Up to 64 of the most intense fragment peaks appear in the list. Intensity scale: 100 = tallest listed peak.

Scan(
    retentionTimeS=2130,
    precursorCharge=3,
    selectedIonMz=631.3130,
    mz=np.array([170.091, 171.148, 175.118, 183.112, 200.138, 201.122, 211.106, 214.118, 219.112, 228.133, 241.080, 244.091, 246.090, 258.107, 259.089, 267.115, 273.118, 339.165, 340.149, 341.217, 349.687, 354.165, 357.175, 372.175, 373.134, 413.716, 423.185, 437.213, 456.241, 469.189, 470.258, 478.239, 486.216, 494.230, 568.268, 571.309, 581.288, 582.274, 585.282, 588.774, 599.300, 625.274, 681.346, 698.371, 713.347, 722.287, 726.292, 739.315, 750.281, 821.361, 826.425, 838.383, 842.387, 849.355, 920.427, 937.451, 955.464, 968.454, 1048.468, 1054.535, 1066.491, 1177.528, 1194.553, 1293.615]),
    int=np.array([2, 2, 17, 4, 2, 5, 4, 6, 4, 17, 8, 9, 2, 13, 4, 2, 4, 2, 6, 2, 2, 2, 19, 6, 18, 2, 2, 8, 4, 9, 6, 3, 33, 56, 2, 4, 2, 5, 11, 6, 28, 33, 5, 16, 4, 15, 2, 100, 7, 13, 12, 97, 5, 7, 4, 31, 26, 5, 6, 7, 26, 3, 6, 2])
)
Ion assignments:
  175.118 y1 +R
  437.213 y3 +FD
  219.112 y3++
  494.230 y4 +G
  625.274 y5 +M
  739.315 y6 +N
  838.383 y7 +V
  937.451 y8 +V
  1066.491 y9 +E
  1194.553 y10 +Q
  1293.615 y11 +V
  228.133 b2 +IN
  357.175 b3 +E
  486.216 b4 +E
  599.300 b5 +I
  698.371 b6 +V
  826.425 b7 +Q
  955.464 b8 +E
  1054.535 b9 +V
  273.118 y2-NH3
  722.287 y6-NH3
  821.361 y7-NH3
  920.427 y8-NH3
  1177.528 y10-NH3
  588.774 y10-H2O++
  211.106 b2-NH3
  339.165 b3-H2O
  340.149 b3-NH3
  469.189 b4-NH3
  581.288 b5-H2O
  582.274 b5-NH3
  681.346 b6-NH3
  200.138 a2
  571.309 a5
  214.118 internal VN
  241.080 internal EE-H2O
  244.091 internal NE
  246.090 internal NM
  258.107 internal QE
  259.089 internal EE
  341.217 internal IVQ
  354.165 internal EEI-H2O
  372.175 internal EEI
  373.134 internal NEE
  456.241 internal VQEV
  470.258 internal EIVQ
Proposed peptide: INEEIVQEVVNMGFDR 0.99
Mods: none; Precursor error: +1.4 ppm; Order not shown by the fragments: I1-N2, F14-D15

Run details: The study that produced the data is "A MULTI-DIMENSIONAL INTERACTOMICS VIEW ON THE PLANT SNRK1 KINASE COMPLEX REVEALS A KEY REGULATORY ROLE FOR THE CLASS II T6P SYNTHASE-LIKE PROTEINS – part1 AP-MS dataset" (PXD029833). The sample was sourced from Arabidopsis thaliana. GSrhino tag affinity purification on IgG magnetic beads from total protein extracts (some with DSP cross-linking or digitonin, or TAP), on-bead or in-solution Trypsin/Lys-C digestion, label-free LC-MS/MS on LTQ Orbitrap Velos or Q Exactive. Digested with trypsin.